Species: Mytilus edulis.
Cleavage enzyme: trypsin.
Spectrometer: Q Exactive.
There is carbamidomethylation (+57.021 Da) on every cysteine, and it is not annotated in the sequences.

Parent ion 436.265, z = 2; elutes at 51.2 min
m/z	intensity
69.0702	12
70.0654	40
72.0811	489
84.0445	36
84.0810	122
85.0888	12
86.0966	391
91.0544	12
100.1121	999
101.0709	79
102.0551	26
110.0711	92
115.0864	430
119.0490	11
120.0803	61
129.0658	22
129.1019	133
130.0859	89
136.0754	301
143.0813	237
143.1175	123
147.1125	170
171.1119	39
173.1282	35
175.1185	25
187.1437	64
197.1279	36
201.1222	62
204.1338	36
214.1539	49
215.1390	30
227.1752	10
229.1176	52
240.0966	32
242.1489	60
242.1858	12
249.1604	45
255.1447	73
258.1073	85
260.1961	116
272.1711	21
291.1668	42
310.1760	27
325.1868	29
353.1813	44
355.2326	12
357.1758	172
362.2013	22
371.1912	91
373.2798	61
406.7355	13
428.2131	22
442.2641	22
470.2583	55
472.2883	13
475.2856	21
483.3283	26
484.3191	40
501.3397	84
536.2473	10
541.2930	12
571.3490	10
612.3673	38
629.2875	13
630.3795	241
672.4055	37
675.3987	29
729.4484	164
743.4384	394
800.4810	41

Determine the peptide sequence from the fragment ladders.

A neutral mass of 870.515 Da follows from the precursor at m/z 436.265 with charge 2+.

y fragments, read from the C-terminus, starting with one water and one proton (19.018):
y1 147.1125: +128.0947 = K
y2 260.1961: +113.0836 = L/I
y3 373.2798: +113.0837 = L/I
y4 501.3397: +128.0599 = Q
y5 630.3795: +129.0398 = E
y6 729.4484: +99.0689 = V
y7 800.4810: +71.0326 = A
MH+ exceeds the last y ion by 71.04, corresponding to A

Take a proton (1.007) as the start and read the b series from the N-terminus:
b2 143.0813: +142.0740 = possibly A + A
b3 242.1489: +99.0676 = V
b4 371.1912: +129.0423 = E

So the match is AAVEQILK, and its mass works out to 870.517 Da. Telling L from I takes more than these masses.

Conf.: secure, 99%
Labelled peaks: 72.0811 is imm. V | 84.0445 is imm. E-H2O | 84.0810 is imm. K-NH3 | 86.0966 is imm. L/I | 101.0709 is imm. Q | 102.0551 is imm. E | 115.0864 is a2 | 129.1019 is y1-H2O | 130.0859 is y1-NH3 | 143.0813 is b2 | 143.1175 is AV-CO internal | 147.1125 is y1 | 171.1119 is AV internal | 201.1222 is VE-CO internal | 214.1539 is a3 | 227.1752 is IL internal | 229.1176 is VE internal | 240.0966 is EQ-H2O internal | 242.1489 is b3 | 242.1858 is y2-H2O | 258.1073 is EQ internal | 260.1961 is y2 | 353.1813 is b4-H2O | 355.2326 is QIL internal | 357.1758 is VEQ internal | 371.1912 is b4 | 373.2798 is y3 | 428.2131 is AVEQ internal | 470.2583 is VEQI internal | 483.3283 is y4-H2O | 501.3397 is y4 | 612.3673 is y5-H2O | 630.3795 is y5 | 729.4484 is y6 | 800.4810 is y7